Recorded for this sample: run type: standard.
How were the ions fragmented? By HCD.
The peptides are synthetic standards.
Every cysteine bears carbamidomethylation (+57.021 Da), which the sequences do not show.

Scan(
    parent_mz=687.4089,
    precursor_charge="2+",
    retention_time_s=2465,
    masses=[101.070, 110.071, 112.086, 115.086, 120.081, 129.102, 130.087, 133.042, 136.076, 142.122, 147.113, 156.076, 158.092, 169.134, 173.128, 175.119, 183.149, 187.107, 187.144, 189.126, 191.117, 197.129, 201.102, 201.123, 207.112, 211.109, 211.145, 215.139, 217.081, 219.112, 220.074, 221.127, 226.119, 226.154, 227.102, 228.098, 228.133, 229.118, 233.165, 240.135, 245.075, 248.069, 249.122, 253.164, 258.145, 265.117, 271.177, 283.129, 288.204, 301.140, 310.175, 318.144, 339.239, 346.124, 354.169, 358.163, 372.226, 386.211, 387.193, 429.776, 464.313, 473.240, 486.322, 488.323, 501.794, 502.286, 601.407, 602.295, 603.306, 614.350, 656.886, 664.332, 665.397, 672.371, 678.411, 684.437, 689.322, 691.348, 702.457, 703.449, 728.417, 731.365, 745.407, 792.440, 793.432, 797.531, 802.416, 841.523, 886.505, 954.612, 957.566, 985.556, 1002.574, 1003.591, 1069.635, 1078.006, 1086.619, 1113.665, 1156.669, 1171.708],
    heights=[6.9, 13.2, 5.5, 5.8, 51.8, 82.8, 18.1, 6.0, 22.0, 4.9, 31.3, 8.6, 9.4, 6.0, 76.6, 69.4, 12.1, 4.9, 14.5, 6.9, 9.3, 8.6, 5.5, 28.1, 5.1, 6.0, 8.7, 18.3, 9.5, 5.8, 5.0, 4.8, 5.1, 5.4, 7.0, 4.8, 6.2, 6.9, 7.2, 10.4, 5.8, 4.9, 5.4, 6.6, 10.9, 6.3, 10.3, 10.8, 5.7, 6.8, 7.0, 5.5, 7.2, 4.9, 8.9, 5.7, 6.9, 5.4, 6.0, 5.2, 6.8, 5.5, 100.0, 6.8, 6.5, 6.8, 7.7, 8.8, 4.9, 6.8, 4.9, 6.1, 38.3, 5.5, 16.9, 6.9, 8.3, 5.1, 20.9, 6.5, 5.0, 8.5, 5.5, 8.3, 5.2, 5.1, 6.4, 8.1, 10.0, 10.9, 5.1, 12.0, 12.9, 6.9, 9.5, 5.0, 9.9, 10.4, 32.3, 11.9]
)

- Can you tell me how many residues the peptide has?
  12 residues long.

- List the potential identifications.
  1. TVSDLRTLVTLR 0.99

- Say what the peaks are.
  112.09: imm(R-NH3) | 158.09: y1-NH3 | 173.13: a2 | 175.12: y1 | 201.12: b2 | 271.18: y2-NH3 | 288.20: y2 | 372.23: y3-NH3 | 429.78: y7++ | 486.32: y8++ | 488.32: y4 | 601.41: y5 | 672.37: b6 | 678.41: prec-H2O++ | 684.44: y6-H2O | 702.46: y6 | 841.52: y7-NH3 | 886.51: b8 | 954.61: y8-NH3 | 985.56: b9 | 1069.64: y9-NH3 | 1086.62: b10 | 1156.67: y10-NH3

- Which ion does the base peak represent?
  The peak at m/z 486.322 is assigned to y8++, which represents the last 8 residues (LRTLVTLR), charge 2+.

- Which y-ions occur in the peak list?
  y1, y2, y4, y5, y6, y7 and y8.

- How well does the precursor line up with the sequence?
  With a calculated m/z of 687.4092, the error comes to -0.4 ppm.

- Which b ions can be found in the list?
  b2, b6, b8, b9 and b10.